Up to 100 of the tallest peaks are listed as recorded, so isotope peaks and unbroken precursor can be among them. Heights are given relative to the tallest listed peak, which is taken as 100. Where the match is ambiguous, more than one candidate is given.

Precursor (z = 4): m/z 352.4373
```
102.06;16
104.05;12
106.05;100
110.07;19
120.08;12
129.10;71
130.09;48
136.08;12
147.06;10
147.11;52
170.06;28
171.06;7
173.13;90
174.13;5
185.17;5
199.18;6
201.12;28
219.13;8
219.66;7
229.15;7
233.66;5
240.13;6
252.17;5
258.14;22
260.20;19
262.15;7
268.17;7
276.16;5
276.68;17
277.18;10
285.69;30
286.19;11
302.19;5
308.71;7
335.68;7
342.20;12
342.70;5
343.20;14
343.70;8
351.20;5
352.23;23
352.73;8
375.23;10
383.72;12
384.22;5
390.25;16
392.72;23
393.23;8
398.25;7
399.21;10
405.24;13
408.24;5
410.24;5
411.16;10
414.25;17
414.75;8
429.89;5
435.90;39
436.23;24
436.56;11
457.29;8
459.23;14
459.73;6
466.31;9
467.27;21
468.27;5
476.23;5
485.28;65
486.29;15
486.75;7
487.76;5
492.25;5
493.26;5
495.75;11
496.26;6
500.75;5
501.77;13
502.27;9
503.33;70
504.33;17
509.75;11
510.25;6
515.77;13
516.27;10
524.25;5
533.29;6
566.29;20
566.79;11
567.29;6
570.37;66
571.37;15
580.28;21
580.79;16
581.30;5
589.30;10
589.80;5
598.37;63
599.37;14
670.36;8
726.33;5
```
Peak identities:
102.06  imm. E
104.05  imm. M
129.10  y1-H2O
130.09  y1-NH3
147.11  y1
258.14  y2-H2O
262.15  b7+++
276.16  y2
383.72  b7-H2O++
384.22  b7-H2O++ isotope
392.72  b7++
393.23  b7++ isotope
435.90  y11+++
436.23  y11+++ isotope
436.56  y11+++ 2nd isotope
492.25  y4
500.75  b9-H2O++
509.75  b9++
510.25  b9++ isotope
566.29  b10++
566.79  b10++ isotope
567.29  b10++ 2nd isotope
Peptide candidates:
1. TARAIRDMCLEK | 0.99
Molecular formula: C57H103N19O18S2
Calculated mass: 1405.7170 Da
Share of listed intensity explained: 26%
Backbone bonds with an ion: 6 of 11
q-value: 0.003
Protein match: U5 small nuclear ribonucleoprotein 200 kDa helicase (Snrnp200, Q6P4T2)
Location: 734-745
Taxon: Mus musculus
Neutral mass: 1405.720 Da

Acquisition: The sample was sourced from Mus musculus. Conditions of this sample: strain: C57BL/10J; extract: SDS lysate, MED FASP LysC and trypsin digest. enzyme=trypsin. Spectra from Q Exactive HF, fragmentation method HCD.